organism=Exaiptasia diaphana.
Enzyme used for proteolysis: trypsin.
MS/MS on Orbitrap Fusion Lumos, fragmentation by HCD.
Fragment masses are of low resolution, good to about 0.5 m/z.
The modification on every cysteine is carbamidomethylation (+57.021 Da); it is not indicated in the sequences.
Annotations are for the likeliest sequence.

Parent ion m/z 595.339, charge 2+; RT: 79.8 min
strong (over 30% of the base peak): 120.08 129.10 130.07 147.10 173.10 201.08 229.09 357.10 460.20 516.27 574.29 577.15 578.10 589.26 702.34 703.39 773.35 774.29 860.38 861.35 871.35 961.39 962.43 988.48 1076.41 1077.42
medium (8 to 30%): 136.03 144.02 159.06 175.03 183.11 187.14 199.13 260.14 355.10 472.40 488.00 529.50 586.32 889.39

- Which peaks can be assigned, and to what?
  129.10 [y1-H2O]; 147.10 [y1]; 201.08 [a2]; 229.09 [b2]; 260.14 [y2]; 355.10 [y3-H2O]; 460.20 [y4]; 472.40 [y9-H2O(2+)]; 488.00 [b5]; 586.32 [precursor-H2O(2+)]; 589.26 [y5]; 702.34 [y6]; 703.39 [y6+i]; 773.35 [y7]; 774.29 [y7+i]; 860.38 [y8]; 861.35 [y8+i]; 961.39 [y9]; 962.43 [y9+i]; 1076.41 [y10]; 1077.42 [y10+i]

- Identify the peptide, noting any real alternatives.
  LDTSAIESLLK (99%)